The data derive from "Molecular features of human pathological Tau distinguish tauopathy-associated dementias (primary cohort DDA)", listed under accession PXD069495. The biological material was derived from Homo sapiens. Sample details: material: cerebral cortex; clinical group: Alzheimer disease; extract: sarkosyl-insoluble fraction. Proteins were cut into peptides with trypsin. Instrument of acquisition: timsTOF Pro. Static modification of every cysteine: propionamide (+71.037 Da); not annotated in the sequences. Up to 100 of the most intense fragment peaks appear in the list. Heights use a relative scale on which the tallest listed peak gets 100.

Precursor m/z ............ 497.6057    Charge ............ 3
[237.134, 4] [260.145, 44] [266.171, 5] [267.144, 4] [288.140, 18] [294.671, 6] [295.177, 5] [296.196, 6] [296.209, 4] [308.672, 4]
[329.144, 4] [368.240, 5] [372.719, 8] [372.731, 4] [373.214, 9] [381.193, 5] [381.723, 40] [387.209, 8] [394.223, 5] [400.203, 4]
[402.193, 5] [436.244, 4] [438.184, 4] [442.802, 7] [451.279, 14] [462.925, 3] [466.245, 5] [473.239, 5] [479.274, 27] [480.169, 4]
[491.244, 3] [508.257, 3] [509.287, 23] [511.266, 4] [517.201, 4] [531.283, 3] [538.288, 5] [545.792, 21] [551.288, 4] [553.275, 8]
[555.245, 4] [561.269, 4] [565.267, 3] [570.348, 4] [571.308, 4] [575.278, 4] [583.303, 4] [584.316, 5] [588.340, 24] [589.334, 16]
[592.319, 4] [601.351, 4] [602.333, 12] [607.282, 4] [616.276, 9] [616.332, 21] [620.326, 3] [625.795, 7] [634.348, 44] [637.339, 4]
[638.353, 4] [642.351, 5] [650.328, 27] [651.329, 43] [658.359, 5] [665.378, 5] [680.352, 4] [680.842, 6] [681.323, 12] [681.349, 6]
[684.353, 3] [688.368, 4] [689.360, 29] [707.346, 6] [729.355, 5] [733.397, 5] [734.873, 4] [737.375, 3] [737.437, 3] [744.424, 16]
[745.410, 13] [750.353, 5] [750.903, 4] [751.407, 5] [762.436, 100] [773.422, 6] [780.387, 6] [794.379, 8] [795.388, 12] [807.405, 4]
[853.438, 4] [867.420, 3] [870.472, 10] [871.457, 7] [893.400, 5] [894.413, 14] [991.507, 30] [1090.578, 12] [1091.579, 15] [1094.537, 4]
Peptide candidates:
1. ICLVNDPRPQHK | high, 99%
Modified residues: only the fixed ones | Elemental formula: C64H107N21O18S | Monoisotopic mass: 1489.7824 Da | Precursor mass error: +8.6 ppm | Intensity explained: 47% | Source protein: Bleomycin hydrolase (BLMH, Q13867) | Taxon: Homo sapiens | Neutral mass: 1489.795 Da | Order not shown by the fragments: N5-D6, P9-K12
Explained peaks: 260.145 a2; 267.144 y2-NH3; 288.140 b2; 329.144 internal VND; 373.214 y6-NH3++; 381.723 y6++; 387.209 internal CLV; 394.223 y3-H2O; 466.245 internal DPRP; 479.274 internal PRPQ; 509.287 y4; 531.283 b9-H2O++; 545.792 y9++; 602.333 y10++; 616.332 internal PRPQH; 665.378 y5; 680.352 y11-H2O++; 680.842 y11-NH3++; 681.349 y11-NH3++ 13C; 689.360 y11++; 729.355 b6; 745.410 y6-NH3; 762.436 y6; 991.507 y8; 1090.578 y9; 1091.579 y9 13C